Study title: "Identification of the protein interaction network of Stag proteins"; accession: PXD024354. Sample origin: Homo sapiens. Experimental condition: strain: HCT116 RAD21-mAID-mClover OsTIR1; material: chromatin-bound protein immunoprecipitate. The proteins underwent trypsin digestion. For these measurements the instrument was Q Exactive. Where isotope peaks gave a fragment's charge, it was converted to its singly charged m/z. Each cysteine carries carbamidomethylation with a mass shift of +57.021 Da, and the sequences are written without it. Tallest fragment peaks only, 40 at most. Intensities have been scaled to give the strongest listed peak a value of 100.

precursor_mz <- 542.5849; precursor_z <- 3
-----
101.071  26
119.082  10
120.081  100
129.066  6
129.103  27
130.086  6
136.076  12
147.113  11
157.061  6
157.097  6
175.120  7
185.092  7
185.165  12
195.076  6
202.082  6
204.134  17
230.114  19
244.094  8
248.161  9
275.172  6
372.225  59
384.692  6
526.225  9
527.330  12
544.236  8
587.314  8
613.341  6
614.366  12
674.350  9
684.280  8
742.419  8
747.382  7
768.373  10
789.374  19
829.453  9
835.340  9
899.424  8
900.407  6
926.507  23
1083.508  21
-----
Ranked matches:
* TQASSSFQDSSQPAGK, near certain, 99%
Mods: none; Elemental formula: C66H104N20O28; Bonds covered: 8 of 15; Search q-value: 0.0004; Protein match: 28S rRNA (cytosine(4447)-C(5))-methyltransferase (NOP2, P46087); Location: 670-685; Protein's organism: Homo sapiens
Assigned peaks:
-----
101.071  26 immonium Q
119.082  10 ?
120.081  100 immonium F
129.066  6 int. AG
129.103  27 y1-H2O
130.086  6 y1-NH3
136.076  12 ?
147.113  11 y1
157.061  6 ?
157.097  6 ?
175.120  7 ?
185.092  7 ?
185.165  12 ?
195.076  6 ?
202.082  6 ?
204.134  17 y2
230.114  19 b2
244.094  8 int. QD
248.161  9 ?
275.172  6 y3
372.225  59 y4
384.692  6 ?
526.225  9 ?
527.330  12 ?
544.236  8 b6-H2O
587.314  8 y6
613.341  6 ?
614.366  12 ?
674.350  9 y7
684.280  8 ?
742.419  8 ?
747.382  7 ?
768.373  10 ?
789.374  19 y8
829.453  9 ?
835.340  9 ?
899.424  8 y9-H2O
900.407  6 y9-NH3
926.507  23 ?
1083.508  21 ?
-----